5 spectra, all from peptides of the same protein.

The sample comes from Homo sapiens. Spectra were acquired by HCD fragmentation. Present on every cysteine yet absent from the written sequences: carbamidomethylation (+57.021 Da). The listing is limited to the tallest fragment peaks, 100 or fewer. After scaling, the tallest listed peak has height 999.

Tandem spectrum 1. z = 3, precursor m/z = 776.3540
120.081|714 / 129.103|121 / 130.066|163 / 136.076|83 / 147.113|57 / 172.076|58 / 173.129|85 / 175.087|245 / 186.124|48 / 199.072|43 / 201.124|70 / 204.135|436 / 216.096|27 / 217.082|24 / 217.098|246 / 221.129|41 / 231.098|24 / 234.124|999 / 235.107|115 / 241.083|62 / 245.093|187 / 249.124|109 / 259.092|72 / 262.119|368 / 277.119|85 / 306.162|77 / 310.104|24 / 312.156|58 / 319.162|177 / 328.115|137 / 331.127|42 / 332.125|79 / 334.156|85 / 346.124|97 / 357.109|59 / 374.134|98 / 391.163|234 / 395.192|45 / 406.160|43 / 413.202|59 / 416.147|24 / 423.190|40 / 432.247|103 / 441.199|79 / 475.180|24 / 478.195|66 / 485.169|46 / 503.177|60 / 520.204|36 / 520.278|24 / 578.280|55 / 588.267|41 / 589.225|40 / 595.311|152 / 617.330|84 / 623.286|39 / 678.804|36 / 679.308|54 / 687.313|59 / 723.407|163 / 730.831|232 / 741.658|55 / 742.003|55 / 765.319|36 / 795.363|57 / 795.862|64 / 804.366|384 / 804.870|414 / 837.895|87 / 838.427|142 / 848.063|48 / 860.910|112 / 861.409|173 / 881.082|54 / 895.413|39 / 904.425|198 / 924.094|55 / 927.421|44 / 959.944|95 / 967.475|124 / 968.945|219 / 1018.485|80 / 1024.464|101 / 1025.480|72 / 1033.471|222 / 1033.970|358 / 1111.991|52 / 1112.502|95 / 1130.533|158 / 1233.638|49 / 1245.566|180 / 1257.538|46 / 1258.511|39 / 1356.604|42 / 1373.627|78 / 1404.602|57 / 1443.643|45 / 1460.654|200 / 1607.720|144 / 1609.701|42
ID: NFEESIFSQDYEDKYLDGK
Confidence: 0.99
Other candidates: none
What each peak is:
ion	m/z
immonium F	120.081
y1-H2O	129.103
immonium Y	136.076
y1	147.113
int. SI-CO	173.129
y2-H2O	186.124
int. ES-H2O	199.072
int. SI	201.124
y2	204.135
int. ES	217.082
int. FS-H2O	217.098
int. EE-CO	231.098
a2	234.124
int. FS	235.107
int. EE-H2O	241.083
b2-NH3	245.093
int. FE-CO	249.124
int. EE	259.092
b2	262.119
int. FE	277.119
y3	319.162
int. EES-H2O	328.115
int. SQD	331.127
int. EES	346.124
b3-NH3	374.134
b3	391.163
int. FEE	406.160
y4	432.247
int. FSQD	478.195
b4-NH3	503.177
b4	520.204
int. DKYL	520.278
y5-NH3	578.280
b5-H2O	589.225
y5	595.311
y10^2	623.286
y11-NH3^2	678.804
y11-NH3^2+i	679.308
y11^2	687.313
y6	723.407
y12^2	730.831
y13-H2O^2	795.363
y13-NH3^2	795.862
y13^2	804.366
y13^2+i	804.870
y7	838.427
y14^2	860.910
y14^2+i	861.409
y15-H2O^2	895.413
y15^2	904.425
y16-H2O^2	959.944
y8	967.475
y16^2	968.945
y17-H2O^2	1024.464
y17^2	1033.471
y17^2+i	1033.970
y9	1130.533
y10	1245.566
y11-NH3	1356.604
y11	1373.627
y12-NH3	1443.643
y12	1460.654
y13	1607.720

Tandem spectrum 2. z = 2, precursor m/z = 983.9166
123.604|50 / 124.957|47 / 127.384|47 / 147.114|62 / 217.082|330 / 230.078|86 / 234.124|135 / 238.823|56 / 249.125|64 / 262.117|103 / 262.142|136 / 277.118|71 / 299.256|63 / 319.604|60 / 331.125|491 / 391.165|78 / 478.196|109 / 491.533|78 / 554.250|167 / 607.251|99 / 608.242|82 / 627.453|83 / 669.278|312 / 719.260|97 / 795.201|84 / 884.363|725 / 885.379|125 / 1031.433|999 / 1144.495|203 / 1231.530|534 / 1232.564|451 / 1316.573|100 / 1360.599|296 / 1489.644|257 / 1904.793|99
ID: TDNFEESIFSQDYEDK
Confidence: 0.99
Other candidates: none
What each peak is:
ion	m/z
y1	147.114
b2	217.082
int. DN	230.078
int. FE-CO	249.125
y2	262.142
int. FE	277.118
b3	331.125
int. NFE	391.165
b4	478.196
y4	554.250
y5	669.278
b6-NH3	719.260
y7	884.363
y8	1031.433
y11	1360.599
y12	1489.644

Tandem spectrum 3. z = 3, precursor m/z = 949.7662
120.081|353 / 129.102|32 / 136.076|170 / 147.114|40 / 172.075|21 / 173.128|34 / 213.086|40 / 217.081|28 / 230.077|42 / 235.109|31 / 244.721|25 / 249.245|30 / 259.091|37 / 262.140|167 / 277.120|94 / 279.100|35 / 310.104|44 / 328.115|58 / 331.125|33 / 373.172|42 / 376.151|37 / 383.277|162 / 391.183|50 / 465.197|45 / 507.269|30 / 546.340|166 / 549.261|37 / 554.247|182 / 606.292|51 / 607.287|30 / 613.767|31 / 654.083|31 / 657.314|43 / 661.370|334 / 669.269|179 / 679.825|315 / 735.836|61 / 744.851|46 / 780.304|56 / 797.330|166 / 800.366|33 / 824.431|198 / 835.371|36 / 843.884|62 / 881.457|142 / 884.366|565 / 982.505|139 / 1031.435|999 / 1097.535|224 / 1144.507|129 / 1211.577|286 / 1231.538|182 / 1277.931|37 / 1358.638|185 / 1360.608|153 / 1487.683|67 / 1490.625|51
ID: RIIYDYGTDNFEESIFSQDYEDK
Confidence: 0.99
Other candidates: none
What each peak is:
ion	m/z
immonium F	120.081
y1-H2O	129.102
immonium Y	136.076
y1	147.114
int. TD	217.081
int. DN	230.077
int. FS	235.109
int. EE	259.091
y2	262.140
int. FE	277.120
int. YD	279.100
int. TDN	331.125
y3-H2O	373.172
b3	383.277
y3	391.183
b4	546.340
b9^2	549.261
y4	554.247
b10^2	606.292
b5	661.370
y5	669.269
b11^2	679.825
b12-NH3^2	735.836
y6-NH3	780.304
y6	797.330
b13-NH3^2	800.366
b6	824.431
b7	881.457
y7	884.366
b8	982.505
y8	1031.435
b9	1097.535
y9	1144.507
b10	1211.577
y10	1231.538
b11	1358.638
y11	1360.608
b12	1487.683

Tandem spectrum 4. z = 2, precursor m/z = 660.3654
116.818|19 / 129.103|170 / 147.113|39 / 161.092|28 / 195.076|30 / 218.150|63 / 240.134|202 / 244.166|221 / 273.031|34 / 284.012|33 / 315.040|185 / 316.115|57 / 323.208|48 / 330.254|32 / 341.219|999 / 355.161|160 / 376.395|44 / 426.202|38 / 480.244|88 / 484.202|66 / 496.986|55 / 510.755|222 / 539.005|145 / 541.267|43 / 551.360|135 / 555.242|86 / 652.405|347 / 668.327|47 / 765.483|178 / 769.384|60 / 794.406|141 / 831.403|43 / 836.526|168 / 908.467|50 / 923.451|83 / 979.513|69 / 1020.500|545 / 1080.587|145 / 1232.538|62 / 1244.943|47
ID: [Gln->pyro-Glu]-QKDEAITPLPPK
Confidence: 0.99
Other candidates: none
What each peak is:
ion	m/z
y1-H2O	129.103
y1	147.113
b2	240.134
y2	244.166
int. DEA	316.115
y3-H2O	323.208
y3	341.219
b3	355.161
b4	484.202
y5	551.360
b5	555.242
y6	652.405
b6	668.327
y7	765.483
b7	769.384
y8	836.526
b9	979.513
y10	1080.587

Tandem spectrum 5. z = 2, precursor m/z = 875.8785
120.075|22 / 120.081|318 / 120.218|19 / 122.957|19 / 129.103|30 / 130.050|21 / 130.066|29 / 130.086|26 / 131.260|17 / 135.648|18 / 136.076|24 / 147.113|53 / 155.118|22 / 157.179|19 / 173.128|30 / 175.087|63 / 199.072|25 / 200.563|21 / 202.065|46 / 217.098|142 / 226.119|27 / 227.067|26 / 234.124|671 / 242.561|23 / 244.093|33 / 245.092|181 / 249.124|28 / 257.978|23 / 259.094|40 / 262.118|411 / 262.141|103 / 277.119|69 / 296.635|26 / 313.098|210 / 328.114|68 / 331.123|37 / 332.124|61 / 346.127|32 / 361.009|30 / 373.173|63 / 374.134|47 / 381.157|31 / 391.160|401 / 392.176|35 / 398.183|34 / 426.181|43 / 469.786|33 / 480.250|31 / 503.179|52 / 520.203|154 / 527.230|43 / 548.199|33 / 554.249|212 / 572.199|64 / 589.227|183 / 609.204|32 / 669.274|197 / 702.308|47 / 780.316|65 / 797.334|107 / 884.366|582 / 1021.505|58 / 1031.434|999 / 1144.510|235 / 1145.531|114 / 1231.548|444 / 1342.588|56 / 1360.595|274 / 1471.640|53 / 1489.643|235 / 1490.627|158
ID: NFEESIFSQDYEDK
Confidence: 0.99
Other candidates: none
What each peak is:
ion	m/z
immonium F	120.081
y1-H2O	129.103
y1-NH3	130.086
immonium Y	136.076
y1	147.113
a2	234.124
int. QD	244.093
b2-NH3	245.092
int. FE-CO	249.124
int. EE	259.094
b2	262.118
y2	262.141
int. FE	277.119
int. EES-H2O	328.114
int. SQD	331.123
int. EES	346.127
y3-H2O	373.173
b3-NH3	374.134
b3	391.160
b4-NH3	503.179
b4	520.203
y4	554.249
b5-H2O	589.227
y5	669.274
b6-H2O	702.308
y6-NH3	780.316
y6	797.334
y7	884.366
y8	1031.434
y9	1144.510
y10	1231.548
y11-H2O	1342.588
b11	1360.595
y12-H2O	1471.640
y12	1489.643

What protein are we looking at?
Mimecan (OGN, P20774).

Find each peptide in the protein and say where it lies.
RIIYDYGTDNFEESIFSQDYEDK (28-50), TDNFEESIFSQDYEDK (35-50), NFEESIFSQDYEDK (37-50), NFEESIFSQDYEDKYLDGK (37-55), QKDEAITPLPPK (74-85).

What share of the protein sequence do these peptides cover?
The protein has 298 residues and they cover 40 of them (13%).